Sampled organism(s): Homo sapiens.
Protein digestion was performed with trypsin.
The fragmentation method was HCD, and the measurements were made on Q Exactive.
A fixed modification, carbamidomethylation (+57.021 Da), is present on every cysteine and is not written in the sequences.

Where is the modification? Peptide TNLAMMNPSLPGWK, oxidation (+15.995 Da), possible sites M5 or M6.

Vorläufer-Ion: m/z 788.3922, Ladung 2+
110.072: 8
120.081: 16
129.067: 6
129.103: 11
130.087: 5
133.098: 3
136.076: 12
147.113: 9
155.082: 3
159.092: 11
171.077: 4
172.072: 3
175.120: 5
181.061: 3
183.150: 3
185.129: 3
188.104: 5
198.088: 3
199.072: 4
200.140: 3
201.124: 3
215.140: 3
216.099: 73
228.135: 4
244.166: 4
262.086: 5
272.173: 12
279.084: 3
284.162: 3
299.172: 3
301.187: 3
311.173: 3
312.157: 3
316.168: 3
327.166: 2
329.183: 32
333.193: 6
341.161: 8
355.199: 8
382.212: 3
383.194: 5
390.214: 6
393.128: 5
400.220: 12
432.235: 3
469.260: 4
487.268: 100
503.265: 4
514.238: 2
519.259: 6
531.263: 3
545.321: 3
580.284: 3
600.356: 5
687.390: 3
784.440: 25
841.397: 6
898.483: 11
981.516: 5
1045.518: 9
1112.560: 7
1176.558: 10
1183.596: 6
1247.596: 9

The modification sits at M6, so the peptide is TNLAMM[Oxidation]NPSLPGWK. Checked against b5 at 531.263 and y9 at 1045.518: M6 fits, no fit for M5.

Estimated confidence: very strong, 99%
Assigned peaks: y1-H2O = 129.10 | y1-NH3 = 130.09 | y1 = 147.11 | int PG = 155.08 | immonium W = 159.09 | int LA = 185.13 | a2 = 188.10 | b2-H2O = 198.09 | b2-NH3 = 199.07 | int NL-CO = 200.14 | int SL = 201.12 | b2 = 216.10 | int NL = 228.14 | int M[Oxidation]N = 262.09 | int MM[Oxidation] = 279.08 | int NLA = 299.17 | a3 = 301.19 | b3-H2O = 311.17 | b3-NH3 = 312.16 | y2-NH3 = 316.17 | b3 = 329.18 | y2 = 333.19 | int PGW = 341.16 | int SLPG = 355.20 | b4-H2O = 382.21 | b4-NH3 = 383.19 | y3 = 390.21 | int MM[Oxidation]N = 393.13 | b4 = 400.22 | y4-H2O = 469.26 | y4 = 487.27 | a5 = 503.27 | b5-NH3 = 514.24 | b5 = 531.26 | y5 = 600.36 | y6 = 687.39 | y7 = 784.44 | y8 = 898.48 | y9-CH4SO = 981.52 | y9 = 1045.52 | y10-CH4SO = 1112.56 | y10 = 1176.56 | y11-CH4SO = 1183.60 | y11 = 1247.60